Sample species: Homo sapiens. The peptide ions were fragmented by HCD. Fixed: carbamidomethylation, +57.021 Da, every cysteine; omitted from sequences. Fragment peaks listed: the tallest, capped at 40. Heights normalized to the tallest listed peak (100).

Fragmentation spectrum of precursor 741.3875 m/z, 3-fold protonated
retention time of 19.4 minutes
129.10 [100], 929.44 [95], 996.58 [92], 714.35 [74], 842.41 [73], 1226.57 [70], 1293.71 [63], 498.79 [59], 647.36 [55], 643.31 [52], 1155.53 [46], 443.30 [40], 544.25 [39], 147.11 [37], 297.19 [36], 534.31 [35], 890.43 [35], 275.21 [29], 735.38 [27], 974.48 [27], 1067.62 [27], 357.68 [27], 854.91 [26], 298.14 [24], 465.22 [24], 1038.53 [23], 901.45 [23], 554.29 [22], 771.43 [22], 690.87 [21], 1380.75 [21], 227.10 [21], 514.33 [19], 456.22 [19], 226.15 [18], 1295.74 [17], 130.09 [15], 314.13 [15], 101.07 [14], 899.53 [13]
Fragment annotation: 101.07 Q immonium, 129.10 y1-H2O, 130.09 y1-NH3, 147.11 y1, 226.15 internal PK, 227.10 internal PE, 275.21 y2, 297.19 internal APK, 298.14 internal PEA, 314.13 internal SPE, 357.68 b7++, 443.30 y4, 456.22 b9-H2O++, 465.22 b9++, 498.79 y9++, 514.33 y5, 534.31 y10++, 544.25 b5, 554.29 internal PKQEA, 643.31 b6, 647.36 y12++, 690.87 y13++, 714.35 b7, 735.38 precursor-H2O+++, 771.43 y7, 842.41 b8, 854.91 b16++, 890.43 b17++, 899.53 y8, 901.45 a9, 929.44 b9, 974.48 b19++, 996.58 y9, 1038.53 b20++, 1067.62 y10, 1155.53 b11, 1226.57 b12, 1293.71 y12, 1380.75 y13
Hits:
1. GRNTDVAQSPEAPKQEAPAKK (99%)
Elemental formula: C93H156N30O33
Calculated mass: 2221.1451 Da
Precursor mass error: -2.0 ppm
Share of listed intensity explained: 99%
Observed mass: 2221.141 Da
Residues whose order the peaks leave open: G1-D5, P10-E11, Q15-E16, P18-A19